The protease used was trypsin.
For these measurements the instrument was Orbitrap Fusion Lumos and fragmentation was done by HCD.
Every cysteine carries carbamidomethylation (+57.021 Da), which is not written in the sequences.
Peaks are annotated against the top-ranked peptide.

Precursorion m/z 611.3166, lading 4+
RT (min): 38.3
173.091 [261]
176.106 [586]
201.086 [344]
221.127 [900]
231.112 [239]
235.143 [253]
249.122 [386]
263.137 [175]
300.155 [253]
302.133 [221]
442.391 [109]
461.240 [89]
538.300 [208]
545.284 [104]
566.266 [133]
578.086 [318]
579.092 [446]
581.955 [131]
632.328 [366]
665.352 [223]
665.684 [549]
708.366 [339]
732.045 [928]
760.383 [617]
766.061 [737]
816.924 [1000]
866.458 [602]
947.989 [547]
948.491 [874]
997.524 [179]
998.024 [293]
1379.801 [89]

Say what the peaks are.
y3 2+ (221.127) | y4 (538.300) | y13 2+ (760.383) | y14 2+ (816.924) | y15 2+ (866.458) | y16 2+ (947.989) | y16 3+ (632.328) | y17 2+ (997.524) | y17 3+ (665.352) | y18 3+ (708.366) | y19 3+ (732.045) | b2 (249.122) | b2-H2O (231.112) | internal TA (173.091) | internal AE (201.086) | internal VY-CO (235.143) | internal VY (263.137) | internal AEV (300.155) | internal TAE (302.133) | y16 2+ 13C (948.491) | y17 2+ 13C (998.024)

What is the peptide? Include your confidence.
  FTAEVYVLSKEEGGRHTPFFK, very strong, 99%

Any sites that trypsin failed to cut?
No cut occurred after K10 and R15, so the count is 2.

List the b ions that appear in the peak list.
b2.

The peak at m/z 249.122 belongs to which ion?
The peak at m/z 249.122 is the ion b2, which here means the first 2 residues (FT), charge 1+.